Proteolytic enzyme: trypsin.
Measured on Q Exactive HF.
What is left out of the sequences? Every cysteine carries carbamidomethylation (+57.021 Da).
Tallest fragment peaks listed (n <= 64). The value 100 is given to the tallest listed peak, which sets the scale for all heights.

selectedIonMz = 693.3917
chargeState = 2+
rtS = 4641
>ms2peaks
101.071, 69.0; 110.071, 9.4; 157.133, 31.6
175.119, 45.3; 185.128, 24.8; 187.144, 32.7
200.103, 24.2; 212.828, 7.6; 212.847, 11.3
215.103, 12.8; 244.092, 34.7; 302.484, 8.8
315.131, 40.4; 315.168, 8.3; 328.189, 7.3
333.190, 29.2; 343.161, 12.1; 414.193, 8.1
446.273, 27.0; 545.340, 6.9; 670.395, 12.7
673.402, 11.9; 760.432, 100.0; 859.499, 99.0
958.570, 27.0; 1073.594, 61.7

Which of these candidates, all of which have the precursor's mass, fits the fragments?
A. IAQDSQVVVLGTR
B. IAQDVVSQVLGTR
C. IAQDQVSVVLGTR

The peptide is IAQDVVSQVLGTR (B).

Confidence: confident, 99%
Fragment assignments: imm. Q at 101.07, a2 at 157.13, y1 at 175.12, b2 at 185.13, int AQ at 200.10, int DV at 215.10, int QD at 244.09, int AQD at 315.13, int VSQ at 315.17, y3 at 333.19, int QDV at 343.16, y4 at 446.27, y5 at 545.34, y6 at 673.40, y7 at 760.43, y8 at 859.50, y9 at 958.57, y10 at 1073.59